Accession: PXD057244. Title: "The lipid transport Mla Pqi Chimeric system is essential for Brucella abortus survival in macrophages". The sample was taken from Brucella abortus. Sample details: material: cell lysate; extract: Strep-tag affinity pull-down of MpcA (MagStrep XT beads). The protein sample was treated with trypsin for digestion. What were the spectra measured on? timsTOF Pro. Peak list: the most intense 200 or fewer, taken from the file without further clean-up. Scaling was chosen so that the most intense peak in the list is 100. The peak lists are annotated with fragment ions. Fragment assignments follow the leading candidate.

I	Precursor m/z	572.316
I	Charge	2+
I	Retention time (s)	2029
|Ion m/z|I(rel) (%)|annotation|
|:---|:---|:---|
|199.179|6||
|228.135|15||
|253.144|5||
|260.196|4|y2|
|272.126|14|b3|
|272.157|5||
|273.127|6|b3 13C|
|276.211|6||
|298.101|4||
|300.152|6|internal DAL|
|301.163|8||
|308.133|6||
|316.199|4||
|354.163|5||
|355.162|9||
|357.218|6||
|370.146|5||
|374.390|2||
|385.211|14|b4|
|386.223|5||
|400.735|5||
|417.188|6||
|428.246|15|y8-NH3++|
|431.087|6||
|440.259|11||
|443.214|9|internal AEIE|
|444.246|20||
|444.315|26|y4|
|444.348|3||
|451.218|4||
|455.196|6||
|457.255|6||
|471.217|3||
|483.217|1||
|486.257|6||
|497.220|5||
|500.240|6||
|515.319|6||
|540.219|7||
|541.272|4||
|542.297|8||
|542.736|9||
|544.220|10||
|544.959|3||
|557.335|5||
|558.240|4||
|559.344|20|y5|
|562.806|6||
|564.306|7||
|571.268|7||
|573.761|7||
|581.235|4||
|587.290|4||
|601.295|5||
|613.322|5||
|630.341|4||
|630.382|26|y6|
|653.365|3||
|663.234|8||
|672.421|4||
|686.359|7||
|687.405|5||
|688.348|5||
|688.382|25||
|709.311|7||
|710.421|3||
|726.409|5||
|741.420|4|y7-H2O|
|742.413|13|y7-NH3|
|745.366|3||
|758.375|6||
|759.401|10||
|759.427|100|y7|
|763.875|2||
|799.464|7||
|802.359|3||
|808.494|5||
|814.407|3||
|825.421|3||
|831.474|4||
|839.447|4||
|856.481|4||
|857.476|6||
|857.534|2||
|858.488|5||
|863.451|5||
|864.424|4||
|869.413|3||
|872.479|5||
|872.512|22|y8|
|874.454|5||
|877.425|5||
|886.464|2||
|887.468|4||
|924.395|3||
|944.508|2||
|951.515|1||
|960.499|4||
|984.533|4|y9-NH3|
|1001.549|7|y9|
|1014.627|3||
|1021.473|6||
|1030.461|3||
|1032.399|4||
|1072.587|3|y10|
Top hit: AAEIEADALLK
Confidence: firm
Mods: none
Calculated mass: 1142.6183 Da
Share of listed intensity explained: 38%
Cleavages seen: 8 of 10
Observed mass: 1142.617 Da